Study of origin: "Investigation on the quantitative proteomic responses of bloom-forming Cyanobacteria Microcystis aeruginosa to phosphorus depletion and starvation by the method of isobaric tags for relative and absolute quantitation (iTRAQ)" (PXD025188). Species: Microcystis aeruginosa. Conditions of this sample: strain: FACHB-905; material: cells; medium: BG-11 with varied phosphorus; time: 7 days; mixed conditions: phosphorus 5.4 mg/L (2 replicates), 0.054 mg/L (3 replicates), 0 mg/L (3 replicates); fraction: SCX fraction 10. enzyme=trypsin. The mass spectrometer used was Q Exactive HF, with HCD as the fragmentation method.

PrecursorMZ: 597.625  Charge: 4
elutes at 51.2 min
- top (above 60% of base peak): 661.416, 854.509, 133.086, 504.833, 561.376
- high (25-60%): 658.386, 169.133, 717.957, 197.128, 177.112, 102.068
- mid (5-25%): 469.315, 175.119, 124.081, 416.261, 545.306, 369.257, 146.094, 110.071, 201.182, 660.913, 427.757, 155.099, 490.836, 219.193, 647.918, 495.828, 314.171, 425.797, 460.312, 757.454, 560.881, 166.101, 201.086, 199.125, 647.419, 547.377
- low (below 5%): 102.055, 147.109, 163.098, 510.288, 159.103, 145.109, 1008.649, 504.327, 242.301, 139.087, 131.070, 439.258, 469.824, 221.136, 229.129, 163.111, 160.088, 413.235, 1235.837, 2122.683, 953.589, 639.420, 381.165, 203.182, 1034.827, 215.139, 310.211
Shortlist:
1. [+304.2054]-K[+304.2054]ISAIAELVPVLEAVAR, near certain, 99%
Mods: an iTRAQ 8-plex tag on the N-terminus and an iTRAQ 8-plex tag on K1; Theoretical neutral mass: 2386.4773 Da; Share of listed intensity explained: 65%; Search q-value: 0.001; Protein match: Chaperonin GroEL (groEL2, B0JMZ9); Position in protein: 224-240; Residues whose order the peaks leave open: A6-E7, A14-A16
Annotated peaks: {"imm. E": 102.055, "internal-VP-CO": 169.133, "y1": 175.119, "internal-VP": 197.128, "internal-AE": 201.086, "y2-NH3": 229.129, "internal-LVP": 310.211, "internal-IAE": 314.171, "b1++": 369.257, "internal-AELV": 413.235, "y4": 416.261, "b2++": 425.797, "y8++": 427.757, "b3-H2O++": 460.312, "b3++": 469.315, "b4-H2O++": 495.828, "b4++": 504.833, "internal-PVLEA": 510.288, "y5": 545.306, "b5++": 561.376, "y6": 658.386, "b7++": 661.416, "b8++": 717.957, "y7": 757.454, "y8": 854.509, "y9": 953.589, "b4": 1008.649}